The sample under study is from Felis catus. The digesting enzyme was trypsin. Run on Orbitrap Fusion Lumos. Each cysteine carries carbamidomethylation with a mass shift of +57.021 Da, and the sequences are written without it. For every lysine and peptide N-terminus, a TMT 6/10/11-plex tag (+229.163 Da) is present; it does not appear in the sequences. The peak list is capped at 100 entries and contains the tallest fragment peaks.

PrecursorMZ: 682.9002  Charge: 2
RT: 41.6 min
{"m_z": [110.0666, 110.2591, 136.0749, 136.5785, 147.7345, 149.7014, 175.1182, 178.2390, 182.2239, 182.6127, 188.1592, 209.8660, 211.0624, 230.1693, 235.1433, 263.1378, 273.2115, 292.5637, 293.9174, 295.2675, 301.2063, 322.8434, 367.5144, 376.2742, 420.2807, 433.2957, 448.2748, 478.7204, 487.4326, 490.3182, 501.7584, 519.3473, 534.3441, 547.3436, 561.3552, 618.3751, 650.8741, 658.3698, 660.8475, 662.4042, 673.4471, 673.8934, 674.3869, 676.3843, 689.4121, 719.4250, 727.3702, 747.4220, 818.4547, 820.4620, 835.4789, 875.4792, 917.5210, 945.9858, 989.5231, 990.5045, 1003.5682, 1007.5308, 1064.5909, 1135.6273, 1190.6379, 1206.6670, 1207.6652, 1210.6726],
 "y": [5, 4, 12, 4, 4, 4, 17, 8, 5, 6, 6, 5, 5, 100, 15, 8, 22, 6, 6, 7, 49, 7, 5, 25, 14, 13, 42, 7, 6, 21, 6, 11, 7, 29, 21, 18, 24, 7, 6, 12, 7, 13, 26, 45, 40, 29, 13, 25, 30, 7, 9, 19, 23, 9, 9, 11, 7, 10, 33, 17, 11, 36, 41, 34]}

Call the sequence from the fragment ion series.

Precursor (2+) at m/z 682.9002: neutral mass 1363.786 Da.

y series, read from the C-terminus, beginning at water plus a proton (19.018):
y1 376.2742: +357.2564 = K(+229.16)
y2 490.3182: +114.0440 = N
y3 618.3751: +128.0569 = Q
y4 689.4121: +71.0370 = A
y5 818.4547: +129.0426 = E
y6 917.5210: +99.0663 = V
y7 1064.5909: +147.0699 = F
The whole peptide (MH+) lies 300.20 above the last y ion, matching A with the terminal +229.16

Series: b; read from: N-terminus; start: a proton (1.007):
b1 301.2063: +300.1990 = A with the terminal +229.16
b2 448.2748: +147.0685 = F
b3 547.3436: +99.0688 = V
b4 676.3843: +129.0407 = E
b5 747.4220: +71.0377 = A
b6 875.4792: +128.0572 = Q
b7 989.5231: +114.0439 = N
MH+ - H2O - last b ion: 357.26 = K(+229.16)

The match is AFVEAQNK (calculated mass 1363.787 Da).

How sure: firm
What each peak is:
ion	m/z
y1	376.2742
y2	490.3182
y3	618.3751
y4	689.4121
y5	818.4547
y6	917.5210
y7	1064.5909
b1	301.2063
b2	448.2748
b3	547.3436
b4	676.3843
b5	747.4220
b6	875.4792
b7	989.5231
b4-H2O	658.3698
a1	273.2115
a2	420.2807
a3	519.3473
a5	719.4250
parent-H2O(2+)	673.8934
parent-NH3(2+)	674.3869
whole tag	230.1693